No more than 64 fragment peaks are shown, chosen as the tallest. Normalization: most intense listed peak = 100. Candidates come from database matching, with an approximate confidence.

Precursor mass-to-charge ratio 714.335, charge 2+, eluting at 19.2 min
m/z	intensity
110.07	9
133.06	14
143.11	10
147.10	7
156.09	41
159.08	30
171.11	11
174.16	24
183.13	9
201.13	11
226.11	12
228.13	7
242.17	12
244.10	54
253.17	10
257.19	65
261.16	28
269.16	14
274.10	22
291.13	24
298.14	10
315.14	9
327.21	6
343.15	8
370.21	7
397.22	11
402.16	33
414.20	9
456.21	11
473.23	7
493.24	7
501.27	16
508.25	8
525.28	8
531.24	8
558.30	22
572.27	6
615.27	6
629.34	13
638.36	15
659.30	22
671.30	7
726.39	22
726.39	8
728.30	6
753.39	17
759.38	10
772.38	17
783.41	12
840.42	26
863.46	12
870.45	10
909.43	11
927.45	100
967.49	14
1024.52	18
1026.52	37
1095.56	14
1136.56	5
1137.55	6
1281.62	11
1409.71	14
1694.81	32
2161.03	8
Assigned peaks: 269.16 = y(2) +IH; 397.22 = y(3) +Q; 525.28 = y(4) +Q; 638.36 = y(5) +L; 753.39 = y(6) +D; 840.42 = y(7) +S; 927.45 = y(8) +S; 1026.52 = y(9) +V; 159.08 = b(2) +SA; 274.10 = b(3) +D; 402.16 = b(4) +Q; 508.25 = y(4)-NH3; 909.43 = y(8)-H2O; 1136.56 = y(10)-H2O; 1137.55 = y(10)-NH3; 370.21 = int. LQQ; 414.20 = int. ADQV; 110.07 = immonium H
Proposed sequence: SADQVSSDLQQIH
Chance of being right: 0.90
PTMs: none; Chemical formula: C58H94N18O24; Cleavages seen: 10 of 12; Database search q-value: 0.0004; Measured neutral mass: 1426.655 Da; Order not shown by the fragments: S1-A2, I12-H13

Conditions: The peptides result from digestion with trypsin.